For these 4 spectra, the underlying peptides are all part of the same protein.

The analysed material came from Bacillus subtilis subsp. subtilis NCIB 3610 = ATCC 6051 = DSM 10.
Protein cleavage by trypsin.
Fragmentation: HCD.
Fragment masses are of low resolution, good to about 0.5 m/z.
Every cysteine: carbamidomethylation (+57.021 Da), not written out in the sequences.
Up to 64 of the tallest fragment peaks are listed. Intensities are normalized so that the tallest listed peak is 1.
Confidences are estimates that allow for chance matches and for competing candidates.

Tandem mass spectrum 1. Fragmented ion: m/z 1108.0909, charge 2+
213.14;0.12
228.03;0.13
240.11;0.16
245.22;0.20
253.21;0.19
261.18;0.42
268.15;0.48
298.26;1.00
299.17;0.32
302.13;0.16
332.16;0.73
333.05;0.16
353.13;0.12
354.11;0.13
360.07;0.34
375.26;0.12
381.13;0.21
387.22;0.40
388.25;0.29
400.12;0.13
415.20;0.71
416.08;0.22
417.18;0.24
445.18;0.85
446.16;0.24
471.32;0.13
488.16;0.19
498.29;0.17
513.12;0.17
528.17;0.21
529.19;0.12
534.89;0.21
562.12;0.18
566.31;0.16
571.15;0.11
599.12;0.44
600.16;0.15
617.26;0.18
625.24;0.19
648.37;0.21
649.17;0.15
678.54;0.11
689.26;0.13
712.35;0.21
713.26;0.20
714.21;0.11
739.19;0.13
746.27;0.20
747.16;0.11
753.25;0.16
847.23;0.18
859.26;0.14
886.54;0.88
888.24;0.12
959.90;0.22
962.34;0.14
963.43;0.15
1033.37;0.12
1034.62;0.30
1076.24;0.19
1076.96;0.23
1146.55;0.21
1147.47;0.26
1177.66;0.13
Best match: IAIM(+15.99)PGIFPIIADTEEAAQAK
Match confidence: high
Peak labels: 417.18 y4, 488.16 y5, 617.26 y6, 746.27 y7, 847.23 y8, 962.34 y9, 1033.37 y10, 1146.55 y11, 298.26 b3, 445.18 b4, 599.12 b6, 712.35 b7, 400.12 y4-NH3, 446.16 b4 isotope, 600.16 b6 isotope, 747.16 y7 isotope

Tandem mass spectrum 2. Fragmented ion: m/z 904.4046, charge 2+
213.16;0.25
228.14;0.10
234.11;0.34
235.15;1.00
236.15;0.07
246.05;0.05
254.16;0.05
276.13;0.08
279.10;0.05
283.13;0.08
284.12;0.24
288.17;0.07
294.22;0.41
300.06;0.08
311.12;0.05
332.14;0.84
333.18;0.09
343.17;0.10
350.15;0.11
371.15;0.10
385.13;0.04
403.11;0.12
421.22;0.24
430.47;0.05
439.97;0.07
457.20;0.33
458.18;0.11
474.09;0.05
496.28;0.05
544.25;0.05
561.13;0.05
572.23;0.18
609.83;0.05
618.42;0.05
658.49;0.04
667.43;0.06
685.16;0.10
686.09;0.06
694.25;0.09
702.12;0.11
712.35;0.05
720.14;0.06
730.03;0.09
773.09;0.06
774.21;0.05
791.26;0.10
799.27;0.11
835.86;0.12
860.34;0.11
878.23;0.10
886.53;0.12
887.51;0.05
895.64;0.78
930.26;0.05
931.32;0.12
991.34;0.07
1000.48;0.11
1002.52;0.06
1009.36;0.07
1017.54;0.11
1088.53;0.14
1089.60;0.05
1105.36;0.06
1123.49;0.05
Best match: HPDAPSDASMNLDYFK
Match confidence: high
Peak labels: 294.22 y2, 457.20 y3, 572.23 y4, 799.27 y6, 1017.54 y8, 1088.53 y9, 694.25 y12++, 730.03 y13++, 835.86 y15++, 235.15 b2, 350.15 b3, 421.22 b4, 791.26 b8, 878.23 b9, 1009.36 b10, 1123.49 b11, 276.13 y2-H2O, 1000.48 y8-NH3, 332.14 b3-H2O, 403.11 b4-H2O, 860.34 b9-H2O, 991.34 b10-H2O, 1105.36 b11-H2O, 895.64 precursor-H2O++, 458.18 y3 isotope, 1089.60 y9 isotope

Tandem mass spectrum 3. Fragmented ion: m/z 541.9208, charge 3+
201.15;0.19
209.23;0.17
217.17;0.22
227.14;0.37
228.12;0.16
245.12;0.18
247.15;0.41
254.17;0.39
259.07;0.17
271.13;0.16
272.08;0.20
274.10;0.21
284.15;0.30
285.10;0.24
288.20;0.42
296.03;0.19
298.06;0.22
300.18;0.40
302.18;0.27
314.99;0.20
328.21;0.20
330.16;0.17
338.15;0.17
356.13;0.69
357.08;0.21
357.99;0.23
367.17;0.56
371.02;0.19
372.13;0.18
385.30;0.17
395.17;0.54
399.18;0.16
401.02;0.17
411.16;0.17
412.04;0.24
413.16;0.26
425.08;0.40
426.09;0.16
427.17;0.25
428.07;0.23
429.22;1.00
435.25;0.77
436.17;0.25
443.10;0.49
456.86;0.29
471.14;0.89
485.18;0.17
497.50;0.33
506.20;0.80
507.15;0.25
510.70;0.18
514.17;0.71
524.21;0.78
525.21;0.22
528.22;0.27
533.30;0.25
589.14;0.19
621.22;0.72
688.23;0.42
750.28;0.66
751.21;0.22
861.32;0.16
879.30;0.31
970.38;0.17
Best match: GLWDSWEEDAFIR
Match confidence: high
Peak labels: 288.20 y2, 435.25 y3, 506.20 y4, 621.22 y5, 750.28 y6, 879.30 y7, 533.30 y8++, 271.13 y2-NH3, 436.17 y3 isotope, 507.15 y4 isotope, 751.21 y6 isotope

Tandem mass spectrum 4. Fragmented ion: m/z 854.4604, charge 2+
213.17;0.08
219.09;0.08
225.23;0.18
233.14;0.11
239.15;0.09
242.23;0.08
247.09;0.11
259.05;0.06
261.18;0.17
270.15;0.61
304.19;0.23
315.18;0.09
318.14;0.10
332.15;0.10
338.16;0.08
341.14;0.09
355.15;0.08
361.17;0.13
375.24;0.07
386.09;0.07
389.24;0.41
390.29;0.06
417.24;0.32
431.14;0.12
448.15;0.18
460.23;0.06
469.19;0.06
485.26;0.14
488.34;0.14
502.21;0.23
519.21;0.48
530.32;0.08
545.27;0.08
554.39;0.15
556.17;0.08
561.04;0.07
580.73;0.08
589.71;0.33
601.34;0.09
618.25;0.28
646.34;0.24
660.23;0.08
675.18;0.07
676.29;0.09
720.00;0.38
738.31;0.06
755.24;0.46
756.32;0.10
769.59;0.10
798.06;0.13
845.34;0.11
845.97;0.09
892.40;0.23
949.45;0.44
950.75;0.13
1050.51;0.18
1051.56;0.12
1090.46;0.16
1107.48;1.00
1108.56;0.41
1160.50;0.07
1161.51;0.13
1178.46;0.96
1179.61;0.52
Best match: LGVFLAGTGHHVASWR
Match confidence: high
Peak labels: 361.17 y2, 448.15 y3, 519.21 y4, 618.25 y5, 755.24 y6, 892.40 y7, 949.45 y8, 1050.51 y9, 1107.48 y10, 554.39 y10++, 1178.46 y11, 589.71 y11++, 646.34 y12++, 720.00 y13++, 769.59 y14++, 798.06 y15++, 270.15 b3, 417.24 b4, 530.32 b5, 601.34 b6, 431.14 y3-NH3, 738.31 y6-NH3, 1160.50 y11-H2O, 1161.51 y11-NH3, 242.23 a3, 389.24 a4, 502.21 y4-NH3 or a5, 1090.46 b11 or y10-NH3, 845.34 precursor-H2O++, 756.32 y6 isotope, 1051.56 y9 isotope, 1108.56 y10 isotope, 1179.61 y11 isotope

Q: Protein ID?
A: N-acetyl-S-(2-succino)cysteine monooxygenase (scmK, P54950).

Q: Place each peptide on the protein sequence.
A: LGVFLAGTGHHVASWR (10-25), HPDAPSDASMNLDYFK (26-41), GLWDSWEEDAFIR (162-174), IAIMPGIFPIIADTEEAAQAK (266-286).

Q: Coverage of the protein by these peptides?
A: Residues covered: 66; residues in the protein: 441; coverage: 15%.